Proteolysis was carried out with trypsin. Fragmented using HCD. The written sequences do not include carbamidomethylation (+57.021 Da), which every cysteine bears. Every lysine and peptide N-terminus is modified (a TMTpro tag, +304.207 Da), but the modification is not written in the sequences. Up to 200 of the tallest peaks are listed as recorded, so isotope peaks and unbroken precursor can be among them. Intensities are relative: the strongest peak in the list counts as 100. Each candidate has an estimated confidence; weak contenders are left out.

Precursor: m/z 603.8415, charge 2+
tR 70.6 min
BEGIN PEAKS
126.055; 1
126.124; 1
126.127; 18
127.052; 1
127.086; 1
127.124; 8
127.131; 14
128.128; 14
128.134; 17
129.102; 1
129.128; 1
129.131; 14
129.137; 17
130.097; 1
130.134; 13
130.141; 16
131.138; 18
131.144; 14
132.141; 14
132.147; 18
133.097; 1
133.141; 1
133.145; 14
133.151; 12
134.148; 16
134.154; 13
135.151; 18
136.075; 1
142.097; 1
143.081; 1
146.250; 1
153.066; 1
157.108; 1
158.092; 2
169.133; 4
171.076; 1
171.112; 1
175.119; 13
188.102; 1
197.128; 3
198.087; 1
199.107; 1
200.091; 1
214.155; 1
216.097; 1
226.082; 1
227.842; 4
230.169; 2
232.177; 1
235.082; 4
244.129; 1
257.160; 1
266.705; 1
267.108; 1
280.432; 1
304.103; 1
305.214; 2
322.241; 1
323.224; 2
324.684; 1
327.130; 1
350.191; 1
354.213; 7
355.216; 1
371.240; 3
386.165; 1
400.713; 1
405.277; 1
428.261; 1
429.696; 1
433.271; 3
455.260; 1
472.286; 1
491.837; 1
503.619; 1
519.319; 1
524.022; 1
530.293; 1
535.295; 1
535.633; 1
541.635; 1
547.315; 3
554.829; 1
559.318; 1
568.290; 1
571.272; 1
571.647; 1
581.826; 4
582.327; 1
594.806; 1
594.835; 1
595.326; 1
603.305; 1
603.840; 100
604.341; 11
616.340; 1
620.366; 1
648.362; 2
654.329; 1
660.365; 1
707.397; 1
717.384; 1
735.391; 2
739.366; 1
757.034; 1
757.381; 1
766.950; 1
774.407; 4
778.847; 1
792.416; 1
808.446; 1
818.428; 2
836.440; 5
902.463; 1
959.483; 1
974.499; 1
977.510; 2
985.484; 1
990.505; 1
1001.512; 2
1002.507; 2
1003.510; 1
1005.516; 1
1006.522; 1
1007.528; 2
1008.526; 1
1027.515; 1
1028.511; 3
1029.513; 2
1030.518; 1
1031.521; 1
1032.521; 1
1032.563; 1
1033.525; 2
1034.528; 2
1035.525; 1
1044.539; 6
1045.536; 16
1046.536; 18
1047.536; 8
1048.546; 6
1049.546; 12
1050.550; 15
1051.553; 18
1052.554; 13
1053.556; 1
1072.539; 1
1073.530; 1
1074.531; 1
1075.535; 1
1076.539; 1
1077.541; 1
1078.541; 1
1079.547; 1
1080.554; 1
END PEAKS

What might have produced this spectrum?
QNTSTPVR
Confidence: high
Next best: none found

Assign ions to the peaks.
* 126.124 = reporter
* 126.127 = reporter
* 127.124 = reporter
* 127.131 = reporter
* 128.128 = reporter
* 128.134 = reporter
* 129.128 = reporter
* 129.131 = reporter
* 129.137 = reporter
* 130.134 = reporter
* 130.141 = reporter
* 131.138 = reporter
* 131.144 = reporter
* 132.141 = reporter
* 132.147 = reporter
* 133.141 = reporter
* 133.145 = reporter
* 133.151 = reporter
* 134.148 = reporter
* 134.154 = reporter
* 135.151 = reporter
* 157.108 = y1-H2O
* 158.092 = y1-NH3
* 175.119 = y1
* 257.160 = y2-NH3
* 305.214 = tag ion
* 354.213 = y3-NH3
* 355.216 = y3-NH3 iso1
* 371.240 = y3
* 405.277 = a1
* 433.271 = b1
* 455.260 = y4-NH3
* 472.286 = y4
* 519.319 = a2
* 530.293 = b2-NH3
* 547.315 = b2
* 559.318 = y5
* 594.835 = p-H2O²⁺
* 595.326 = p-NH3²⁺
* 603.840 = p²⁺
* 604.341 = p²⁺ iso1
* 620.366 = a3
* 648.362 = b3
* 660.365 = y6
* 707.397 = a4
* 717.384 = b4-H2O
* 735.391 = b4
* 757.381 = y7-NH3
* 774.407 = y7
* 808.446 = a5
* 818.428 = b5-H2O
* 836.440 = b5
* 1032.563 = b7

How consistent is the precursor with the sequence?
That is an error of -0.4 ppm, since the calculated m/z is 603.8417.

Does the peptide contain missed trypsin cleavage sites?
No site was missed.

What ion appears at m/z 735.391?
The peak at m/z 735.391 is the ion b4, which here means the first 4 residues (QNTS), charge 1+.

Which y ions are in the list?
y1, y3, y4, y5, y6 and y7.